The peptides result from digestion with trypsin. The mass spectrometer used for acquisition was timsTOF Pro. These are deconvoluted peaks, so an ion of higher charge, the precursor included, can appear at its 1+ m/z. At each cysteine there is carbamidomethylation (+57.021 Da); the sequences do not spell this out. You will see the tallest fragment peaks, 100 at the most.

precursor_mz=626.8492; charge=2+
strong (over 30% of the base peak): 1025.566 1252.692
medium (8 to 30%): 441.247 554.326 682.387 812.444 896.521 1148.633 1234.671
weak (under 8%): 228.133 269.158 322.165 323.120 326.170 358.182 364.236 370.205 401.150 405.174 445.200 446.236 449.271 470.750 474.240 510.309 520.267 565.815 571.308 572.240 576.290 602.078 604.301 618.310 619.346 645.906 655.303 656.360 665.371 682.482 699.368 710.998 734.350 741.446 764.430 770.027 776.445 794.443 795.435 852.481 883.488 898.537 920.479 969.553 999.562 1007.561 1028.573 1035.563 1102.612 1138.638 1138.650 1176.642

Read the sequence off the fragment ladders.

The neutral mass is 1251.684 Da for the 2+ precursor at m/z 626.8492.

y series read C-terminus first; origin at water plus a proton (19.018):
y2 269.158: +250.140 = possibly H + L/I
y3 370.205: +101.047 = T
y4 441.247: +71.042 = A
y5 554.326: +113.079 = L/I
y6 682.387: +128.061 = Q
y ion 896.521: +214.134 = possibly L/I + T
y ion 1025.566: +129.045 = E
y ion 1138.650: +113.084 = L/I
Difference between MH+ and the last y ion: 114.04 = N

Take a proton (1.007) as the start and read the b series from the N-terminus:
b2 228.133: +227.126 = possibly A + R, or L/I + N, or Q + V
b ion 571.308: +343.175 = a stretch that the mass alone does not identify
b ion 699.368: +128.060 = Q
b ion 812.444: +113.076 = L/I
b ion 883.488: +71.044 = A
Last b -> MH+ - H2O (whole peptide): 351.19 = a stretch that the mass alone does not identify

Partial sequence: NLE{214.134}QLAT{250.140}. Each L may be isoleucine.

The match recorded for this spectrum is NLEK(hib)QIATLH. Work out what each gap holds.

K(hib) accounts for the 214.134 gap (calc. 214.132).
LH accounts for the 250.140 gap (calc. 250.143).
Peptide mass: 1251.682 Da (calculated).

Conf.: probable, 90%
Ion assignments: b2 at 228.133 | y2 at 269.158 | y3 at 370.205 | y4 at 441.247 | y5 at 554.326 | b4 at 571.308 | y6-NH3 at 665.371 | y6 at 682.387 | b5 at 699.368 | b6-H2O at 794.443 | b6-NH3 at 795.435 | b6 at 812.444 | b7 at 883.488 | y7 at 896.521 | y8-H2O at 1007.561 | y8 at 1025.566 | y9 at 1138.650 | prec at 1252.692